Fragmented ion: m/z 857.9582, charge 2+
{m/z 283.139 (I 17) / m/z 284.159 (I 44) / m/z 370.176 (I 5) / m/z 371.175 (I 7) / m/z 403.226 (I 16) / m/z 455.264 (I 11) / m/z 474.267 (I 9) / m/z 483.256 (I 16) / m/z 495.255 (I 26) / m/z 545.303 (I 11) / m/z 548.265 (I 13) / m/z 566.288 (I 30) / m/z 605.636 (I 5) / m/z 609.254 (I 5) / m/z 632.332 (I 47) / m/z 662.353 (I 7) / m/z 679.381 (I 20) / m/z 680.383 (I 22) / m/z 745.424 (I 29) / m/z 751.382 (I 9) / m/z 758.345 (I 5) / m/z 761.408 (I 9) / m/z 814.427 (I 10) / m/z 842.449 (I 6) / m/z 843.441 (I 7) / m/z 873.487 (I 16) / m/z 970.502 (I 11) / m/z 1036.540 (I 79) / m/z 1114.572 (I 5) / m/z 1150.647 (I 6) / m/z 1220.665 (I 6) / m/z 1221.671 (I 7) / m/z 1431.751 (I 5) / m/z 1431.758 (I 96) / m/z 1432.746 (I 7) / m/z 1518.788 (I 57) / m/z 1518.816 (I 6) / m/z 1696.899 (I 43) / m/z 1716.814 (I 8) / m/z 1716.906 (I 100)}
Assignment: PVSPNAIYQLSAALDR, 99%
PTMs: none
Formula: C76H123N21O24
Calculated mass: 1713.9050 Da
Bonds covered: 11 of 15
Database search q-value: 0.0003
Measured neutral mass: 1713.902 Da
Order taken from the database: P1-V2, P4-N5, L14-R16
Assigned peaks:
- 283.139: int(PNA)
- 284.159: b3
- 403.226: y3
- 474.267: y4
- 495.255: b5
- 545.303: y5
- 566.288: b6
- 632.332: y6
- 662.353: b7-NH3
- 679.381: b7
- 745.424: y7
- 751.382: y14-NH3++
- 842.449: b8
- 873.487: y8
- 970.502: b9
- 1036.540: y9
- 1220.665: y11
- 1221.671: y11 M+1
- 1431.758: y13
- 1518.788: y14

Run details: Taxon: Caulobacter vibrioides NA1000. Recorded for this sample: strain: NA1000; material: whole cells. Proteins were cut into peptides with trypsin. Run on timsTOF Pro.